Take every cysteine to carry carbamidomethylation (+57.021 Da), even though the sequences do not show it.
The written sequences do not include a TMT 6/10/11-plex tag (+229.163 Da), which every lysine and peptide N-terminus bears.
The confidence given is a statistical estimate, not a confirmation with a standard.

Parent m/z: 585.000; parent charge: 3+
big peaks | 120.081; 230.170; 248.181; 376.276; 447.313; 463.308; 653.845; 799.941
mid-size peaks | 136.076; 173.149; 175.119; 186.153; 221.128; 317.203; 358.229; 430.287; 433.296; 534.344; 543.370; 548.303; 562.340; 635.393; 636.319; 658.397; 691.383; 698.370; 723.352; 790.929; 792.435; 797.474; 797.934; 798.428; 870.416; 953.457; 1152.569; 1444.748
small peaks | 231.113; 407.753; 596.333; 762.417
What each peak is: y1+ (376.276), y2+ (447.313), y3+ (562.340), y4+ (691.383), y5+ (792.435), y7++ (548.303), b1+ (317.203), b2+ (430.287), b3+ (543.370), b4+ (658.397), b5++ (407.753), b8++ (596.333), b9++ (653.845), b5-NH3+ (797.474), Imm-F (120.081), tag ion (230.170)
Putative peptide: SLLDRFTEDAK
Certainty: confident
Runners-up: none
Elemental formula: C72[13C]8H131N17[15N]2O24
Calculated monoisotopic mass: 1751.9823 Da
Cleavages seen: 10 of 10
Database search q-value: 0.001
Protein match: Alpha-1-antichymotrypsin (SERPINA3, P01011)
Residues: 148-158
Species: Homo sapiens
Termini: one end was not made by the enzyme
Order taken from the database: none

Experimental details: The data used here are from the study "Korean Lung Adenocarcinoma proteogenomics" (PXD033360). Sample from Homo sapiens. Recorded for this sample: material: lung tissue; clinical group: never-smoker lung adenocarcinoma without EGFR or ALK alteration; extract: tryptic peptides, high-pH reversed-phase fraction, global proteome; fraction: 3. Digestion protease: trypsin. MS2 spectra: HCD, acquired on Q Exactive.